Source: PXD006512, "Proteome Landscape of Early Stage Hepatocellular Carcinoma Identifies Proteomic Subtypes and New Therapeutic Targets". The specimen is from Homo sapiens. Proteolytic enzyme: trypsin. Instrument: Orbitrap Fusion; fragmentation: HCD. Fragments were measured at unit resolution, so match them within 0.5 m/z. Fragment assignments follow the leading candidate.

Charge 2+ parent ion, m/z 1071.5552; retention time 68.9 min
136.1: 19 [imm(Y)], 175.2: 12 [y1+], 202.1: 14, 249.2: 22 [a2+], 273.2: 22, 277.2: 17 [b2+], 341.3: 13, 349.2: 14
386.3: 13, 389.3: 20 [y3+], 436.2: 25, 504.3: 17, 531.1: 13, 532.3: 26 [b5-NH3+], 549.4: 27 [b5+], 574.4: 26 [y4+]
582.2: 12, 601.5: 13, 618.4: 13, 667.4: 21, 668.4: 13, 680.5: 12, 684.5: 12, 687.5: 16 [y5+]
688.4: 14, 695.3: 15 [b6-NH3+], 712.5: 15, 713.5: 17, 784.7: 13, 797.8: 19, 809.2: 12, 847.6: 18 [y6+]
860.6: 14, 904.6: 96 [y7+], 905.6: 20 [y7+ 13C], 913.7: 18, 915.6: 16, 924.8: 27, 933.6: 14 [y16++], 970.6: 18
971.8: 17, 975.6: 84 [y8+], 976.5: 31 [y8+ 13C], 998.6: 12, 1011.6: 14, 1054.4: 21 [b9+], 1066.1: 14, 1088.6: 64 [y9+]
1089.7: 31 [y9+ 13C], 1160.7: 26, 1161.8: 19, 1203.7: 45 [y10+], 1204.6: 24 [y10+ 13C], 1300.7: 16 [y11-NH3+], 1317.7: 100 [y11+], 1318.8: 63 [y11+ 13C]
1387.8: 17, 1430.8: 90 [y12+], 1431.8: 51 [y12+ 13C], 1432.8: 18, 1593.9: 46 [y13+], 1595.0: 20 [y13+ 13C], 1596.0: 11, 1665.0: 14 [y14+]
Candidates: {"LYSNAYLNDLAGC(cam)IK(cam)TLR": "90%"}
Formula: C94H152N26O29S
Error: +0.9 ppm
Bonds covered: 14 of 17
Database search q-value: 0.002
Measured neutral mass: 2141.096 Da
Order taken from the database: L1-Y2, S3-N4, T16-L17